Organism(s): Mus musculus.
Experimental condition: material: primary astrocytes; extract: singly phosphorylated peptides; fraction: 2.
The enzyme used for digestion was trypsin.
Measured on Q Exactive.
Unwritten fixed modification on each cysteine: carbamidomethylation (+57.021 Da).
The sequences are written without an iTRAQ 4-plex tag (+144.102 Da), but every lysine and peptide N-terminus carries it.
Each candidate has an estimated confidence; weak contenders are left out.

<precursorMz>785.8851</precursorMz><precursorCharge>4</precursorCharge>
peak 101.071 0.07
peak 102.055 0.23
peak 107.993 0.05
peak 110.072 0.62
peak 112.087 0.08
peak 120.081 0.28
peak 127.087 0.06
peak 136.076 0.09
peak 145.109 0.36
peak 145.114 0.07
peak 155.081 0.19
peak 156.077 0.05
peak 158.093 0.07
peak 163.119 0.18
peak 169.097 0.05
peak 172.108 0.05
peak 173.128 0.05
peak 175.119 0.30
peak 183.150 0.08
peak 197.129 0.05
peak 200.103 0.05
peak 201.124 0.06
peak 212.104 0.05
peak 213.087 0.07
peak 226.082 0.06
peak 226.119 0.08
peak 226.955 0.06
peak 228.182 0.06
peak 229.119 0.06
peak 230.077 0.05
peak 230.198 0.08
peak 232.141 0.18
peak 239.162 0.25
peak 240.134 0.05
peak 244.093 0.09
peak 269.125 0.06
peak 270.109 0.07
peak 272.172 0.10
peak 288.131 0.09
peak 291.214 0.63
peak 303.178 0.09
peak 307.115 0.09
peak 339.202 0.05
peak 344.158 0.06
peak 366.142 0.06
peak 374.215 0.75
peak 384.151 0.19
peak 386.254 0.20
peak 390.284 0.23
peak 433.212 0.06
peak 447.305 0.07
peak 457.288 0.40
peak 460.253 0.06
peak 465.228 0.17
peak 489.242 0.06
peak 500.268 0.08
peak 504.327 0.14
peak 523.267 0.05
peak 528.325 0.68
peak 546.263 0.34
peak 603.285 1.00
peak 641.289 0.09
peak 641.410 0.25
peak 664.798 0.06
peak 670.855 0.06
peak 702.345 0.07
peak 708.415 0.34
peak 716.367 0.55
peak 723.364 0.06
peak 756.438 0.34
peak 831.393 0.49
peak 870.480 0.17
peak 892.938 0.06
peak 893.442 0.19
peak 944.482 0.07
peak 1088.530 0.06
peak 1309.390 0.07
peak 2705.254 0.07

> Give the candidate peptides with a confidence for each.
  LQAALDNEAGGRPAM[Oxidation]EPGNGSLDLGGDAAGR - firm

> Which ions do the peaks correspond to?
603.29 y7, 374.22 y4, 528.33 b4, 716.37 y8, 831.39 y9, 457.29 b3, 145.11 whole tag, 546.26 y6, 756.44 b6, 175.12 y1, 641.41 b5, 102.06 imm(E), 386.25 b2, 155.08 internal PG, 232.14 y2, 870.48 b7, 244.09 internal NE, 303.18 y3, 112.09 imm(R-17), 230.20 a1, 101.07 imm(Q), 158.09 y1-17, 944.48 y10, 489.24 y5, 670.86 b12^2, 226.08 internal NE-18, 1088.53 y12, 229.12 internal LD, 892.94 b16^2, 269.13 internal PGN, 201.12 internal SL, 127.09 internal PG-28, 169.10 internal PA, 230.08 internal DN, 173.13 internal SL-28, 172.11 internal QA-28, 200.10 internal QA

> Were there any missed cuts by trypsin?
Count: 0.